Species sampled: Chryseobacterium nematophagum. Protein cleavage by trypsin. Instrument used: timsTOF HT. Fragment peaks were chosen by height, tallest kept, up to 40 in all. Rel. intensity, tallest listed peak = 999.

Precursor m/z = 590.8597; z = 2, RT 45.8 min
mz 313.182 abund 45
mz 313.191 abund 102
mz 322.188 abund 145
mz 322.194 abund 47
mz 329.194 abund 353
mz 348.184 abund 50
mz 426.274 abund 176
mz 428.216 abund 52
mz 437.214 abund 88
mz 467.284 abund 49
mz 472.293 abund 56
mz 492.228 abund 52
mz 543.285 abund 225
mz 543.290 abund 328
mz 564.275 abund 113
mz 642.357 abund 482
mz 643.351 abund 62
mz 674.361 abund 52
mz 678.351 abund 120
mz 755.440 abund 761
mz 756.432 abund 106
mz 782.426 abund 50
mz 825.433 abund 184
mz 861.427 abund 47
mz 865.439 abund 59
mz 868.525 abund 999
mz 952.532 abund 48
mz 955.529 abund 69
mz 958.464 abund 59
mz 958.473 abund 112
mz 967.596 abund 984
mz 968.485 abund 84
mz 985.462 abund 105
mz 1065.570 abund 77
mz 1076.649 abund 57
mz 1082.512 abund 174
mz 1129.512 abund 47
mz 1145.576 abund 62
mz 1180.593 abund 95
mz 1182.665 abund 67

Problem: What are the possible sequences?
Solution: NVVLLVVDGPR
Probability correct: 0.99

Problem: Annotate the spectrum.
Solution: 329.194 -> y3+, 543.290 -> y5+, 642.357 -> y6+, 755.440 -> y7+, 868.525 -> y8+, 967.596 -> y9+, 313.191 -> b3+, 426.274 -> b4+